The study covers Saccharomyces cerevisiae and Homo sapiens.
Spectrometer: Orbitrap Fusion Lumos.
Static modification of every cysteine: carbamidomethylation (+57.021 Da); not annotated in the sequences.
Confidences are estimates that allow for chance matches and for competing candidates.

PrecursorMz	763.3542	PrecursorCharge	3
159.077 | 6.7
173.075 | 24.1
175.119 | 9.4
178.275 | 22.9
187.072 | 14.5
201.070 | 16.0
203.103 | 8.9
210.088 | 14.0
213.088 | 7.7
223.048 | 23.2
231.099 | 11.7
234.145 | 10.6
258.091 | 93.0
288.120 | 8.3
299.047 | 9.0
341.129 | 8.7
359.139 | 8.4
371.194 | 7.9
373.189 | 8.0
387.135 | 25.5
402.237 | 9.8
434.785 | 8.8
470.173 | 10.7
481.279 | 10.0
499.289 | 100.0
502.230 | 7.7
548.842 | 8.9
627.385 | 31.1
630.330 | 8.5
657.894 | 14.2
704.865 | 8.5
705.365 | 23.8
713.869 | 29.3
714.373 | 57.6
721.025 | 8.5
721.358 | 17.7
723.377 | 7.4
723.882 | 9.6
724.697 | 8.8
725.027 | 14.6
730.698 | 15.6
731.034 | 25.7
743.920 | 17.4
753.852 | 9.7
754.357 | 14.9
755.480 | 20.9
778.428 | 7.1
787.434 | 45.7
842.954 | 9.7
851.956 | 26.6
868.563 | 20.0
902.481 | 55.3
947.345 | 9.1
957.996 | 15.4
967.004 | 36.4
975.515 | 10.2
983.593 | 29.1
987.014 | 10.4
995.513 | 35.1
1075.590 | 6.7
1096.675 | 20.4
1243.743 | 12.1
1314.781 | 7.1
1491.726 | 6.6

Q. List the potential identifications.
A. S[Phospho]MGETESGDAFLDLKKPPASK 99%

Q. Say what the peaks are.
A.
mz,ion
159.077,internal AS
187.072,internal GE
201.070,b2-H3PO4
203.103,internal ET-CO
213.088,internal ET-H2O
231.099,internal ET
234.145,y2
258.091,b3-H3PO4
288.120,internal GET
299.047,b2
387.135,b4-H3PO4
402.237,y4
434.785,y8++
481.279,y5-H2O
499.289,y5
548.842,y10++
627.385,y6
657.894,y12++
730.698,parent-H3PO4+++
731.034,parent-H3PO4+++ isotope
743.920,y14++
755.480,y7
778.428,y15-H2O++
787.434,y15++
842.954,y16-H2O++
851.956,y16++
868.563,y8
902.481,y17++
947.345,b10-H3PO4
957.996,y18-H2O++
967.004,y18++
983.593,y9
995.513,y19++
1096.675,y10
1243.743,y11
1314.781,y12

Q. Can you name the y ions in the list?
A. y2, y4, y5, y6, y7, y8, y9, y10, y11, y12, y14, y15, y16, y17, y18 and y19.